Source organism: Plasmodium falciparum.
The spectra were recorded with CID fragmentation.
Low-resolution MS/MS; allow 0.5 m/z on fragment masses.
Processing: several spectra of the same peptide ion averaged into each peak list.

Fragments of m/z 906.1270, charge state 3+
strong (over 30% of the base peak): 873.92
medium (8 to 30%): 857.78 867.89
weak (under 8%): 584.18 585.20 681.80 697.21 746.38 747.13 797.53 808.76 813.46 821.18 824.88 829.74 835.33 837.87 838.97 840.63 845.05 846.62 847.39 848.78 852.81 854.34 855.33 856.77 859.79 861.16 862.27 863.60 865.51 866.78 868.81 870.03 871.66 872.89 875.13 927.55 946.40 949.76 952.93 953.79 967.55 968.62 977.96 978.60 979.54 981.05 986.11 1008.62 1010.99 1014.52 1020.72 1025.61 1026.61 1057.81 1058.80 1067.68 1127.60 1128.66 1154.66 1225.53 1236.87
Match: SPRPTSAPAITQGQVAEGGVLDAS(+79.97)AKK
Est. probability: 90%
Formula: C112H191N34O42P
Calculated monoisotopic mass: 2715.3593 Da
Assignments:
mz,ion
857.78,b26^3
873.92,p-H3PO4^3
968.62,y9
1008.62,y10-NH3
1025.61,y10
1026.61,y10 13C
1127.60,y12-H3PO4
1128.66,y12-H3PO4 13C